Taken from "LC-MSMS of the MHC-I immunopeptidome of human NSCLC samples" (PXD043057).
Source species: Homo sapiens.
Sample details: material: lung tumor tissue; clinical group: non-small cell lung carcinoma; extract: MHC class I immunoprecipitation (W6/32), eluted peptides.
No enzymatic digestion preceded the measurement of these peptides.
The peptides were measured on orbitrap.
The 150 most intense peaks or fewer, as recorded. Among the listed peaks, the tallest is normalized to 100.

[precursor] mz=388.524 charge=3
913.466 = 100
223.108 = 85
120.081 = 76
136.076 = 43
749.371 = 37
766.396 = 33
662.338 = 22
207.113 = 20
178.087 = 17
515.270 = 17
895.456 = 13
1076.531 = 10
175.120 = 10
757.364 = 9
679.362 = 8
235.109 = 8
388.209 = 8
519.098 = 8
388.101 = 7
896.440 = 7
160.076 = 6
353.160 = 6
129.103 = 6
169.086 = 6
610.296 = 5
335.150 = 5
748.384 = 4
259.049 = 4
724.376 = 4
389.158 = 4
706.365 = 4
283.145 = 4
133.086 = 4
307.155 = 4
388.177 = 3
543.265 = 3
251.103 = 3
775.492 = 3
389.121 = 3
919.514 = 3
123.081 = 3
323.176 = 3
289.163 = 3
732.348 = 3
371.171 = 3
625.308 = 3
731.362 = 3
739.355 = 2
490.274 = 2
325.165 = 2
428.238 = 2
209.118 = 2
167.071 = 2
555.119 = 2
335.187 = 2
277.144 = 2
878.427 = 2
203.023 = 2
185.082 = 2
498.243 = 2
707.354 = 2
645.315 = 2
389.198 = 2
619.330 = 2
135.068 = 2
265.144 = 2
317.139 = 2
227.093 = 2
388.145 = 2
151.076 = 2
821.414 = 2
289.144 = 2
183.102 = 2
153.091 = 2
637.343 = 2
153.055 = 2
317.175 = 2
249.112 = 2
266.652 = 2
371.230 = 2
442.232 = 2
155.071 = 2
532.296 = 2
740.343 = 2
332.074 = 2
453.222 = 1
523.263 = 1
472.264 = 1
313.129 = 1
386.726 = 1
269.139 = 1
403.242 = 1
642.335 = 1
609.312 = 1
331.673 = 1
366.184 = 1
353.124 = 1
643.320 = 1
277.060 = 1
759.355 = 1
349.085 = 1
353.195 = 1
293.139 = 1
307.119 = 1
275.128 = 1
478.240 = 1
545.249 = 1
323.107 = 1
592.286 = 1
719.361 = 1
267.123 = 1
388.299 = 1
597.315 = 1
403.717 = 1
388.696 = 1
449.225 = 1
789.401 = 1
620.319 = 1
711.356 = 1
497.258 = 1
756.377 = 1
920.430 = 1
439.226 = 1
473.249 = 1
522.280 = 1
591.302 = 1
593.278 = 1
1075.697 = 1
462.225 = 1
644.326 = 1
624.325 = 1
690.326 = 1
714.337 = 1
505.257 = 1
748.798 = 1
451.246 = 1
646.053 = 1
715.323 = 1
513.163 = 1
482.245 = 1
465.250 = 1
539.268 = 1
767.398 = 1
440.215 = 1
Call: SYFSFSRNR
ID confidence: 99%
PTMs: none; Molecular formula: C52H74N16O15; Matched intensity: 66%; Cleavages seen: 7 of 8; Protein: DNA-(apurinic or apyrimidinic site) endonuclease 2 (APEX2, Q9UBZ4); Measured neutral mass: 1162.550 Da; Order taken from the database: S6-R7
Peak labels:
175.120 → y1
289.163 → y2
532.296 → y4
266.652 → y4++
679.362 → y5
766.396 → y6
913.466 → y7
1076.531 → y8
251.103 → b2
428.238 → y3-NH3
515.270 → y4-NH3
662.338 → y5-NH3
331.673 → y5-NH3++
748.384 → y6-H2O
749.371 → y6-NH3
895.456 → y7-H2O
896.440 → y7-NH3
223.108 → a2
207.113 → int(FS-CO)
235.109 → int(FS)
478.240 → int(SFSR)
505.257 → int(FSRN)
120.081 → immonium F
136.076 → immonium Y
767.398 → y6 isotope